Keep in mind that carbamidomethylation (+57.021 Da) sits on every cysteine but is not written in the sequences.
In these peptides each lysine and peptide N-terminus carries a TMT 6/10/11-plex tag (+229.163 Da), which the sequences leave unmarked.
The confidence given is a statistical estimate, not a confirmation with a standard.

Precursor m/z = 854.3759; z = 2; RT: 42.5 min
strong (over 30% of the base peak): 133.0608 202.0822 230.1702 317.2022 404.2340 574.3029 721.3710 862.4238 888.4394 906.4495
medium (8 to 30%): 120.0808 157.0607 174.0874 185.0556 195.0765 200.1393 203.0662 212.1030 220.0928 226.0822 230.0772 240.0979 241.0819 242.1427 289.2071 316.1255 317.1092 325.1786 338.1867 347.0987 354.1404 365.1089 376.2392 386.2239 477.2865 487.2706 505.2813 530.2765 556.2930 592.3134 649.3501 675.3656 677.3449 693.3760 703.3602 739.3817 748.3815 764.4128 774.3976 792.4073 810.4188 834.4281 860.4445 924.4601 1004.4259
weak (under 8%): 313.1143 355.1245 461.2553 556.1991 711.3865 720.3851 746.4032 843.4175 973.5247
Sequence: SSTSFANIQENS(+79.97)N
Probability: 75%
Close rivals: SSTS(+79.97)FANIQENSN, probability 25%
The site of the modification is ambiguous.
Protein: Osteopetrosis-associated transmembrane protein 1 (OSTM1, Q86WC4); Species: Homo sapiens
Fragment ions, taking the likeliest candidate: 230.1702 is intact tag, 574.3029 is b4-H2O, 721.3710 is b5-H2O, 404.2340 is b2, 317.2022 is b1, 133.0608 is y1, 202.0822 is y2-H3PO4, 906.4495 is b7-H2O, 792.4073 is b6-H2O, 120.0808 is immonium F, 505.2813 is b3, 924.4601 is b7, 477.2865 is a3, 289.2071 is a1, 376.2392 is a2, 487.2706 is b3-H2O, 592.3134 is b4, 739.3817 is b5, 316.1255 is y3-H3PO4, 386.2239 is b2-H2O, 810.4188 is b6, 711.3865 is a5

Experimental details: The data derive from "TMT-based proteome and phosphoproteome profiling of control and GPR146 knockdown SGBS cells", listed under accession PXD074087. The sample analysed here came from Homo sapiens. Experimental condition: strain: SGBS; material: preadipocyte cells; extract: TiO2-enriched phosphopeptides; multiplexed conditions: control and GPR146 knockdown, 3 replicates each. Cleaved with trypsin. Run on Orbitrap Fusion Lumos, fragmented with HCD.